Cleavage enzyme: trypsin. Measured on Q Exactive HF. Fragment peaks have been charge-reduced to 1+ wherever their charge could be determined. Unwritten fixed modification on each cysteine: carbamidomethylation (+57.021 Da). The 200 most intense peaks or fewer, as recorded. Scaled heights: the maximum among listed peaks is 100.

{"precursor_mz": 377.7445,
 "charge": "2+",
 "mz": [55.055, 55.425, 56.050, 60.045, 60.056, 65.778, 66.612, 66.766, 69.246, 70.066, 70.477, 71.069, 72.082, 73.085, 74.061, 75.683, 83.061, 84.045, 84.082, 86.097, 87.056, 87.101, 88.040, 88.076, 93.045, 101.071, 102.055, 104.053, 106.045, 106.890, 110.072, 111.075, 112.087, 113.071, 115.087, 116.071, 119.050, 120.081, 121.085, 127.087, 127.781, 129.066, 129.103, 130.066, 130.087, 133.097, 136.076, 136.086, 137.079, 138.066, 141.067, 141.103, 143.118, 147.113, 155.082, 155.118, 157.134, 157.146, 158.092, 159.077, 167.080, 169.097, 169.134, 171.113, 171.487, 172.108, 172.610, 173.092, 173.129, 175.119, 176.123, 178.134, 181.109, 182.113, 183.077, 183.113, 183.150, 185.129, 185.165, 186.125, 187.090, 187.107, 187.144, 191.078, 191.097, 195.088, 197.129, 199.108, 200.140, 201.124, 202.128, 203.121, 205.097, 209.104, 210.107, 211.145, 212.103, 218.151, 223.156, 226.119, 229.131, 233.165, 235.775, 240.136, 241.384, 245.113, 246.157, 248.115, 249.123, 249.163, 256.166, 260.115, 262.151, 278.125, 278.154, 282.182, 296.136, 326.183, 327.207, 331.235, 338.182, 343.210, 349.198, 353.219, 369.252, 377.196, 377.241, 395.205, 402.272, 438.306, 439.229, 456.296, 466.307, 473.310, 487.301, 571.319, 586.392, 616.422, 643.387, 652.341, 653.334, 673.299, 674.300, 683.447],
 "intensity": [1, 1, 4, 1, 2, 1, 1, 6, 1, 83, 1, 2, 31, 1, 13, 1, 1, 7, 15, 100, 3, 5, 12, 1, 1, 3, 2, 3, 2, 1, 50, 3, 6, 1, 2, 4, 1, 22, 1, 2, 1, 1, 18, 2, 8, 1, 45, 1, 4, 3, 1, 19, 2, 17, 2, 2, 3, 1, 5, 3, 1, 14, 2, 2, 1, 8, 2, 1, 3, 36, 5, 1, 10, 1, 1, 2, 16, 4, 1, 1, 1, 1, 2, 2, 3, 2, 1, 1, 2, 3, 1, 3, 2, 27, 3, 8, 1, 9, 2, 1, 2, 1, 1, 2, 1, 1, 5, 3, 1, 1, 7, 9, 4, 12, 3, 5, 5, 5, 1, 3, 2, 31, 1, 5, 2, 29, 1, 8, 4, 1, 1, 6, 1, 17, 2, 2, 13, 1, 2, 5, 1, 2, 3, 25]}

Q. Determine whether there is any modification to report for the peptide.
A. The answer is no.

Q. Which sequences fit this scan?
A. APLAALAK
Probability correct: 0.99

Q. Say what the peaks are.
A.
70.066,imm(P)
71.069,imm(P) 13C
84.082,imm(K-NH3)
86.097,imm(L/I)
87.101,imm(L/I) 13C
129.103,y1-H2O
130.087,y1-NH3
141.103,a2
147.113,y1
169.097,b2
200.140,y2-H2O
201.124,y2-NH3
218.151,y2
256.166,internal LAA
282.182,b3
331.235,y3
353.219,b4
369.252,internal LAAL
402.272,y4
466.307,internal PLAAL
473.310,y5
586.392,y6
683.447,y7

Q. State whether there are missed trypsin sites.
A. No missed sites.